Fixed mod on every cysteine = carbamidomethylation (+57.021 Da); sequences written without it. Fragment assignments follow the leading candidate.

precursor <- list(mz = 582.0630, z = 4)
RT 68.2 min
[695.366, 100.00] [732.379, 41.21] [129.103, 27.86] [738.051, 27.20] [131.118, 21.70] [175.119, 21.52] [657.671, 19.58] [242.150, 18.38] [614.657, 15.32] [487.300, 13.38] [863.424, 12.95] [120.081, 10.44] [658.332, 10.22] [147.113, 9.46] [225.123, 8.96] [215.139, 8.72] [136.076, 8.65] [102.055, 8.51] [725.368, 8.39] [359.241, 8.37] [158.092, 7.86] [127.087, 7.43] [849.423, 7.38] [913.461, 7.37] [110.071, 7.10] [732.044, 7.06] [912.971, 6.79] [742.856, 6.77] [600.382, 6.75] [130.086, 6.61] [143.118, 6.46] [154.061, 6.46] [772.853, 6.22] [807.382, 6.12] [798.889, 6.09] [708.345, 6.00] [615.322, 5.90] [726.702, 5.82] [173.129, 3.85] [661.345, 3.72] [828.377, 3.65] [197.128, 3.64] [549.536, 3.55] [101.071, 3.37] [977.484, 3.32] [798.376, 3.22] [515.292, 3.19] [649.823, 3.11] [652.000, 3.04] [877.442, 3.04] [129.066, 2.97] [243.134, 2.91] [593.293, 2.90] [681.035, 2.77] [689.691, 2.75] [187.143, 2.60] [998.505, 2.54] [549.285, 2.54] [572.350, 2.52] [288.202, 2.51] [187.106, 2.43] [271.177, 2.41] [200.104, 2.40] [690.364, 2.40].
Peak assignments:
175.119: y1 +R
288.202: y2 +L
359.241: y3 +A
487.300: y4 +Q
600.382: y5 +L
614.657: y17 3+
657.671: y18 3+ +E
695.366: y19 3+ +L
738.051: y20 3+ +Q
242.150: b2 +LQ
863.424: b16 2+
158.092: y1-NH3
271.177: y2-NH3
877.442: y16-NH3 2+
912.971: y17-NH3 2+
977.484: y18-NH3 2+
225.123: b2-NH3
129.066: GA internal
200.104: QA internal
215.139: LE-CO internal
243.134: LE internal
101.071: Q immonium
102.055: E immonium
Call: LQLEATERQRGGAEGELQALR, fairly high
Modifications: none
Molecular formula: C96H165N33O34
Calculated monoisotopic mass: 2324.2197 Da
Precursor error: +1.4 ppm
Backbone bonds with an ion: 9 of 20
Protein: Plectin (PLEC, Q15149)
Taxon: Homo sapiens

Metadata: Biological source: Homo sapiens. Sample details: material: peripheral blood mononuclear cells; treatment: inflammatory stimulation plus dexamethasone; extract: nuclear proteins; method: Q Exactive LC-MS/MS. Enzymatic digestion was performed using trypsin. The peptide ions were fragmented by HCD.